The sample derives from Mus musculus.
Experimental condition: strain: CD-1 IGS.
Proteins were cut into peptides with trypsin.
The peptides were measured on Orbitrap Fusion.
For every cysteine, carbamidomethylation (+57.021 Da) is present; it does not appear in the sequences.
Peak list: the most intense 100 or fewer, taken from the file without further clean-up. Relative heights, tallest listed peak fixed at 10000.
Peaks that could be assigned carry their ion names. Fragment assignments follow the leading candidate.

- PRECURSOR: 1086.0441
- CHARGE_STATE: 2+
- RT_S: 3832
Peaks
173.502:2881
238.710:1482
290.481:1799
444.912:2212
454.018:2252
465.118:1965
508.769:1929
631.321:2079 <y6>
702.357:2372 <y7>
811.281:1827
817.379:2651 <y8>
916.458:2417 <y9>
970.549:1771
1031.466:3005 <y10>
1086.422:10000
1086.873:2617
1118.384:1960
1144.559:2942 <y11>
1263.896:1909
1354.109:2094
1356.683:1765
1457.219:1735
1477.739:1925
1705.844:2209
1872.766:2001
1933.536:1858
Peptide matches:
#1 AISQTPGCVLLDVDAGPSTNR | 90%
PTMs: only the fixed ones | Calculated monoisotopic mass: 2170.0688 Da | Matched intensity: 24% | Backbone bonds with an ion: 6 of 20 | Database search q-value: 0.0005 | From protein: Formimidoyltransferase-cyclodeaminase (Ftcd, Q91XD4) | Protein's organism: Mus musculus